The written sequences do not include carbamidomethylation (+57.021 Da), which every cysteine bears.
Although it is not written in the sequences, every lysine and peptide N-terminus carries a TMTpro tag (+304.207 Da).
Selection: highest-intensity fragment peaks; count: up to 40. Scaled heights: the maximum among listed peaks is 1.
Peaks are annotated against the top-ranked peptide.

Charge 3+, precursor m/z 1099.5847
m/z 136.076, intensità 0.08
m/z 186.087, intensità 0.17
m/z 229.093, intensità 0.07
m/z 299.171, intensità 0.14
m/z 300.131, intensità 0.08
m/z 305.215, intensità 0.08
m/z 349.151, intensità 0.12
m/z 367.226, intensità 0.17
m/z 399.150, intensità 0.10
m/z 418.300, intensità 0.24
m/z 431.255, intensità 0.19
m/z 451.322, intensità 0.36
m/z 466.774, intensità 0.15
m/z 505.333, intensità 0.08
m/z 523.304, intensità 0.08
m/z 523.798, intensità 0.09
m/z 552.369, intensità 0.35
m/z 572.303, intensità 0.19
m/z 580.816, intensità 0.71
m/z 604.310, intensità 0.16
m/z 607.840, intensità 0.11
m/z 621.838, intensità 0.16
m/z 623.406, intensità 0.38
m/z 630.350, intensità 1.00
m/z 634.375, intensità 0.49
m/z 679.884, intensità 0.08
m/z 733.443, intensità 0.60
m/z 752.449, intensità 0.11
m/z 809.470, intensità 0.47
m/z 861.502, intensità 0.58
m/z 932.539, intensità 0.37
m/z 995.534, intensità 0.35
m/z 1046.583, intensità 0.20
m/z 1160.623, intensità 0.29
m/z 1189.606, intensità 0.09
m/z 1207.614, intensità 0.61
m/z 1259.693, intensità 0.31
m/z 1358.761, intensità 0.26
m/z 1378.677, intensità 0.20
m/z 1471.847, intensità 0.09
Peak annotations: 136.076 -> imm. Y, 186.087 -> AN internal, 229.093 -> NN internal, 299.171 -> VQA internal, 300.131 -> ANN internal, 305.215 -> intact tag, 349.151 -> GQY internal, 399.150 -> PDGE internal, 418.300 -> b1, 451.322 -> y1, 505.333 -> b2, 552.369 -> y2, 604.310 -> y9^2+, 623.406 -> y3, 634.375 -> b3, 733.443 -> b4, 752.449 -> y4, 809.470 -> y5, 861.502 -> b5, 932.539 -> b6, 995.534 -> y7, 1046.583 -> b7, 1160.623 -> b8, 1189.606 -> y9-18, 1207.614 -> y9, 1259.693 -> b9, 1358.761 -> b10, 1378.677 -> y11, 1471.847 -> b11
Proposed sequence: ISEVQANNVVLGQYVGNPDGEGEATK (99%)
Mods: only the fixed ones; Molecular formula: C130[13C]14H232N34[15N]4O49; Theoretical neutral mass: 3295.7181 Da; Bonds covered: 19 of 25; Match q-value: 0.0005; Organism: Homo sapiens; Termini: one end was not made by the enzyme

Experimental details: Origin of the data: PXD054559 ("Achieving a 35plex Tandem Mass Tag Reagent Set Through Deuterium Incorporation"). This one is from Homo sapiens. Recorded for this sample: material: cells. Digestion of the proteins employed trypsin. Fragmentation was carried out by HCD.